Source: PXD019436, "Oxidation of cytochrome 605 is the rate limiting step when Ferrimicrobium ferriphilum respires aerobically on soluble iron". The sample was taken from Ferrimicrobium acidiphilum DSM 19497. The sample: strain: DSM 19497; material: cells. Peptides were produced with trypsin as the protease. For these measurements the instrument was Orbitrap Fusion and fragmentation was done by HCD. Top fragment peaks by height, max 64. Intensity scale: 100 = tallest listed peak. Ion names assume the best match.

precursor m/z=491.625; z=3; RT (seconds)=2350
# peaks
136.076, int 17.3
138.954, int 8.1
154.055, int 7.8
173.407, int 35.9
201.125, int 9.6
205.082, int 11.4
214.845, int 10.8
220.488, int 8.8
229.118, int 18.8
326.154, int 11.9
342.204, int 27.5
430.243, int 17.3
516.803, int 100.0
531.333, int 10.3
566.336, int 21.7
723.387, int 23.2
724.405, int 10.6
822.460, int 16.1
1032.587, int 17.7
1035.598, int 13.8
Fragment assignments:
m/z 201.125: a2
m/z 229.118: b2
m/z 342.204: b3
m/z 430.243: y4
m/z 516.803: y10^2
m/z 566.336: y11^2
m/z 723.387: y7
m/z 822.460: y8
m/z 1032.587: y10
Proposed peptide: LDLVPLVGHVPSAR
Certainty: highly likely
Mods: none
Formula: C67H113N19O18
Calculated mass: 1471.8511 Da
Intensity explained: 63%
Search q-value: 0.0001
Protein match: Magnesium transporter MgtE (FEAC_05550, A0A0D8FXD7)
Location: 154-167
Order not fixed by the main ion series: L1-D2, P5-L6, G8-V10, P11-R14